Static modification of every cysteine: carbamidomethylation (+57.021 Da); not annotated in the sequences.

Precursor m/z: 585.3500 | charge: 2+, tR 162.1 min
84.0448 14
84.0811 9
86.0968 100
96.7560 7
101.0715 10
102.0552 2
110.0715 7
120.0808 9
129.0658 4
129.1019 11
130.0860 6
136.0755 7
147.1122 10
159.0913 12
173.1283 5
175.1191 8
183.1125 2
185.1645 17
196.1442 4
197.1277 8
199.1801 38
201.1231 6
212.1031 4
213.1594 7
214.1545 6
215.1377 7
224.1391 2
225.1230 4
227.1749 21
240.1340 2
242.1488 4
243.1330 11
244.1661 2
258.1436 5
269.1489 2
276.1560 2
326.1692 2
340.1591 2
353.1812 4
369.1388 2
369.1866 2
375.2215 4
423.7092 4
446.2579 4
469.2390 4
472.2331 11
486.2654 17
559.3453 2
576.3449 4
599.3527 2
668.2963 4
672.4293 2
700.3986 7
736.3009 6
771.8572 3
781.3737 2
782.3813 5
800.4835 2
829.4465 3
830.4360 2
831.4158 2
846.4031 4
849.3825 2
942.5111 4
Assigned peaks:
* 147.1122 = y1 +K
* 276.1560 = y2 +E
* 375.2215 = y3 +V
* 446.2579 = y4 +A
* 559.3453 = y5 +L
* 672.4293 = y6 +L
* 800.4835 = y7 +Q
* 242.1488 = b2 +QL
* 129.1019 = y1-H2O
* 130.0860 = y1-NH3
* 258.1436 = y2-H2O
* 224.1391 = b2-H2O
* 225.1230 = b2-NH3
* 353.1812 = b3-NH3
* 101.0715 = a1
* 214.1545 = a2
* 576.3449 = prec-H2O++
* 84.0448 = Imm-E-H2O
* 84.0811 = Imm-K-NH3
* 86.0968 = Imm-L/I
* 102.0552 = Imm-E
Shortlist: {"QLQQLLAVEK": "very strong"}
PTMs: none; Molecular formula: C52H92N14O16; Theoretical neutral mass: 1168.6816 Da; Mass error: +3.3 ppm; Bond coverage: 8 of 9; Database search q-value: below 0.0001; Protein match: Pericentriolar material 1 protein C-terminal domain-containing protein (TRIADDRAFT_62202, B3SD46); Position in protein: 541-550

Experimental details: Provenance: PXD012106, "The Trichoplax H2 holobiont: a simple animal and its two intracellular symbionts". The sample was prepared from Trichoplax sp. H2. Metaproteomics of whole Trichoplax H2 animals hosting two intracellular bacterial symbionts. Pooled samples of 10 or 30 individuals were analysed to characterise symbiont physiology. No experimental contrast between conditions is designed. Conditions of this sample: material: whole animals. Digested with trypsin. MS2 spectra: HCD, acquired on Q Exactive.